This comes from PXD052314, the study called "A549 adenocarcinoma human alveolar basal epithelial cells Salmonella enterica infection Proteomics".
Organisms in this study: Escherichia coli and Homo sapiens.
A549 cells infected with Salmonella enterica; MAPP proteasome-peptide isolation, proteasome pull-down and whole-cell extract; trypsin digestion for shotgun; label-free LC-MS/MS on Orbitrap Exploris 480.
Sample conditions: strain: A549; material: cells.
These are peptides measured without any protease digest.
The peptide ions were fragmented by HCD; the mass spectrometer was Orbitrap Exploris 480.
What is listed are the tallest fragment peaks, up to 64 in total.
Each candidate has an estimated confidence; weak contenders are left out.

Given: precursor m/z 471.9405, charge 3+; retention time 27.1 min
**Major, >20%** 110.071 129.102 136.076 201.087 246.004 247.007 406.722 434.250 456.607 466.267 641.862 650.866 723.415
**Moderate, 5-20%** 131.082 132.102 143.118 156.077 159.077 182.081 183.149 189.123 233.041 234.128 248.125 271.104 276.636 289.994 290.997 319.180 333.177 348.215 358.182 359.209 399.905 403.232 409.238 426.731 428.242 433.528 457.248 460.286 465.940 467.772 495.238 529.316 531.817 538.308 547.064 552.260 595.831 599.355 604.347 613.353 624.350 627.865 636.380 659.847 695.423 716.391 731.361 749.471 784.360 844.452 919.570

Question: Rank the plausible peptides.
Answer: SNRHGLIRKYGL
Conf.: high

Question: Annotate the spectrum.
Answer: 110.071 -> immonium H; 132.102 -> y1+; 136.076 -> immonium Y; 189.123 -> y2+; 248.125 -> b4++; 276.636 -> b5++; 333.177 -> b6++; 358.182 -> b3+; 460.286 -> y8++; 465.940 -> precursor-H2O+++; 466.267 -> precursor-NH3+++; 467.772 -> b8++; 495.238 -> b4+; 531.817 -> b9++; 552.260 -> b5+; 604.347 -> b10-H2O++; 613.353 -> b10++; 636.380 -> y5+; 641.862 -> b11++; 749.471 -> y6+; 919.570 -> y8+

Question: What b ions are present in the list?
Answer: b3, b4, b5, b6, b8, b9, b10 and b11.

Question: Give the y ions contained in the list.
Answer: y1, y2, y5, y6 and y8.

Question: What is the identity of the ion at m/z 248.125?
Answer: m/z 248.125 = b4++; the first 4 residues (SNRH), charge 2+.

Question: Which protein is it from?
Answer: Small ribosomal subunit protein uS14 (RPS29, P62273, Homo sapiens), residues 25 to 36.